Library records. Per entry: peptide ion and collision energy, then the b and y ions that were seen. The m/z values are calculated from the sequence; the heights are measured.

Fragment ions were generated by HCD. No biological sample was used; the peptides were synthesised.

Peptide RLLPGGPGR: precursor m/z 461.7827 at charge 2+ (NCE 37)
(766.457,51) [y8],(748.446,17) [b8],(691.425,2) [b7],(653.373,38) [y7],(594.372,64) [b6],
(540.289,100) [y6],(537.351,13) [b5],(480.329,2) [b4],(443.236,16) [y5],(386.215,7) [y4],
(383.277,36) [b3],(374.727,1) [b8++],(329.193,6) [y3],(327.190,2) [y7++],(297.690,3) [b6++],
(270.648,19) [y6++],(270.192,11) [b2],(240.668,2) [b4++],(232.140,1) [y2],(175.119,37) [y1]

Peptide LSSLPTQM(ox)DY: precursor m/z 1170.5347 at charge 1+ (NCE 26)
(1057.451,1) [y9],(989.461,4) [b9],(970.419,3) [y8],(883.387,7) [y7],(874.434,3) [b8],
(770.303,100) [y6],(727.398,3) [b7],(673.250,1) [y5],(599.340,1) [b6],(572.202,5) [y4],
(498.292,1) [b5],(444.144,2) [y3],(401.239,1) [b4],(297.108,1) [y2],(288.155,1) [b3],
(201.123,1) [b2]

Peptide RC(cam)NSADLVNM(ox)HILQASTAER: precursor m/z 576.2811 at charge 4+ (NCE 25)
(1125.601,3) [y10],(988.542,4) [y9],(916.431,6) [b8],(875.458,10) [y8],(870.419,13) [b15++],
(857.433,38) [y15++],(834.901,27) [b14++],(817.362,63) [b7],(799.920,14) [y14++],(770.872,43) [b13++],
(762.374,26) [y7],(743.378,54) [y13++],(714.330,28) [b12++],(704.278,92) [b6],(693.843,100) [y12++],
(657.788,8) [b11++],(643.309,3) [b17+++],(636.822,9) [y11++],(634.315,42) [y6],(609.626,3) [b16+++],
(589.258,23) [b10++],(589.251,23) [b5],(580.615,8) [b15+++],(563.278,51) [y5],(556.936,4) [b14+++],
(533.615,7) [y14+++],(518.214,25) [b4],(514.250,6) [b13+++],(495.921,5) [y13+++],(476.246,37) [y4],
(458.719,12) [b8++],(431.182,8) [b3],(409.185,20) [b7++],(381.691,3) [y7++],(375.199,19) [y3],
(352.643,16) [b6++],(317.661,3) [y6++],(304.162,4) [y2],(295.129,9) [b5++],(282.143,8) [y5++],
(259.611,16) [b4++],(238.627,4) [y4++],(216.095,3) [b3++],(175.119,5) [y1],(159.073,3) [b2++]

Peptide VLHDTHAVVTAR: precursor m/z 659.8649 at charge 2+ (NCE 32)
(1106.570,13) [y10],(969.511,48) [y9],(873.458,4) [b8],(854.484,35) [y8],(774.389,5) [b7],
(753.437,26) [y7],(703.352,4) [b6],(616.378,20) [y6],(610.331,23) [y11++],(566.293,4) [b5],
(553.789,100) [y10++],(545.341,8) [y5],(485.259,7) [y9++],(465.246,9) [b4],(446.272,8) [y4],
(427.746,2) [y8++],(377.222,3) [y7++],(350.219,20) [b3],(347.204,6) [y3],(246.156,1) [y2],
(213.160,3) [b2],(175.119,7) [y1]

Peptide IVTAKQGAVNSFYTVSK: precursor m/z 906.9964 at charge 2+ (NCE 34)
(1428.748,28) [y13],(1300.653,42) [y12],(1172.595,46) [y11],(945.468,29) [y8],(831.425,28) [y7],
(597.324,35) [y5],(434.261,32) [y4],(333.213,47) [y3],(314.207,91) [b3],(234.145,99) [y2],
(213.160,100) [b2],(147.113,81) [y1]

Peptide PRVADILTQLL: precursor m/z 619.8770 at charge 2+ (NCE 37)
(1107.652,3) [b10],(994.568,53) [b9],(866.509,20) [b8],(765.462,65) [b7],(652.378,100) [b6],
(554.330,3) [b10++],(539.294,77) [b5],(497.788,3) [b9++],(474.292,1) [y4],(433.758,13) [b8++],
(424.267,4) [b4],(383.235,6) [b7++],(373.245,1) [y3],(353.230,1) [b3],(326.692,7) [b6++],
(270.150,7) [b5++],(254.161,5) [b2],(245.186,20) [y2],(132.102,12) [y1]

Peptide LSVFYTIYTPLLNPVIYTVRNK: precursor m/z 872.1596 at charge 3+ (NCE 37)
(1791.016,5) [y15],(1627.953,10) [y14],(1526.905,45) [y13],(1429.853,6) [y12],(1316.769,19) [y11],
(1203.684,49) [y10],(1089.641,100) [y9],(992.589,13) [y8],(893.520,34) [y7],(814.480,4) [y14++],
(780.436,38) [y6],(763.956,16) [y13++],(617.373,16) [y5],(545.324,9) [y9++],(516.325,7) [y4],
(447.264,4) [y7++],(447.260,4) [b4],(417.257,7) [y3],(300.192,24) [b3],(261.156,5) [y2],
(201.123,11) [b2],(147.113,5) [y1]

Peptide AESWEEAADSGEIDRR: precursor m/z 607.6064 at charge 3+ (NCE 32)
(875.387,5) [y15++],(832.427,6) [y7],(810.866,100) [y14++],(767.350,35) [y13++],(674.310,88) [y12++],
(609.789,53) [y11++],(545.268,39) [y10++],(509.749,12) [y9++],(474.231,6) [y8++],(416.717,29) [y7++],
(331.220,25) [y2],(288.119,9) [b3],(280.169,3) [y4++],(201.087,33) [b2],(175.119,13) [y1],
(166.114,4) [y2++]

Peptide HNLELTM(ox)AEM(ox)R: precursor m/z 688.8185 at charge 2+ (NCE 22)
(1239.571,31) [y10],(1125.528,64) [y9],(1055.483,15) [b9],(1012.444,36) [y8],(926.440,5) [b8],
(883.401,25) [y7],(855.403,6) [b7],(770.317,30) [y6],(708.367,11) [b6],(669.269,12) [y5],
(620.289,26) [y10++],(607.320,23) [b5],(522.234,8) [y4],(494.236,29) [b4],(451.197,7) [y3],
(365.193,33) [b3],(322.154,18) [y2],(252.109,100) [b2],(175.119,9) [y1]